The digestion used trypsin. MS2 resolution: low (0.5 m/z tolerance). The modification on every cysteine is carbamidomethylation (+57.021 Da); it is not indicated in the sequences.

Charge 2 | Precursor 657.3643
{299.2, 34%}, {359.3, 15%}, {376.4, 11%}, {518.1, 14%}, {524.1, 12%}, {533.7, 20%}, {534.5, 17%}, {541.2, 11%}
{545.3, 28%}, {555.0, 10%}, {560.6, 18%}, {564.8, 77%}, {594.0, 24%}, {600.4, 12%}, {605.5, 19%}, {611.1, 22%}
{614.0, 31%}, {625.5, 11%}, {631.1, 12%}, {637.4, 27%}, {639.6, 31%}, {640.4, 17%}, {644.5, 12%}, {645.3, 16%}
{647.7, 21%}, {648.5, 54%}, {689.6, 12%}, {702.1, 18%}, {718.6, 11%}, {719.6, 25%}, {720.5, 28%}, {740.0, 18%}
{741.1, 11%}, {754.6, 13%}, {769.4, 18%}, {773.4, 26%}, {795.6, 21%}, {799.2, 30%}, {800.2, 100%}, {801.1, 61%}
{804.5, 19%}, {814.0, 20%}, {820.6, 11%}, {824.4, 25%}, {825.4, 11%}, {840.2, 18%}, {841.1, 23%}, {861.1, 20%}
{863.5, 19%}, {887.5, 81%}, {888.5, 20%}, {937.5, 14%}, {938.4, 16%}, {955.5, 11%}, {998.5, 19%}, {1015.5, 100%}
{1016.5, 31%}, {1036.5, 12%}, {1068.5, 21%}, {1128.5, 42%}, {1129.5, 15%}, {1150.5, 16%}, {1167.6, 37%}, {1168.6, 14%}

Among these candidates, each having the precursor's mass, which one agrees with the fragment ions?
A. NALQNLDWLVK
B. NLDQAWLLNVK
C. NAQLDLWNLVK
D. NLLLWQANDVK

NALQNLDWLVK, listed as A.

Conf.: secure, 99%
Peak labels: b3 (299.2), y3 (359.3), b5 (541.2), y4 (545.3), y9(2+) (564.8), y10(2+) (600.4), b6-NH3 (637.4), precursor-H2O(2+) (648.5), b7 (769.4), y6 (773.4), y7 (887.5), y7 iso1 (888.5), b8-NH3 (938.4), b8 (955.5), y8-NH3 (998.5), y8 (1015.5), y8 iso1 (1016.5), b9 (1068.5), y9 (1128.5), y9 iso1 (1129.5), b10-NH3 (1150.5), b10 (1167.6), b10 iso1 (1168.6)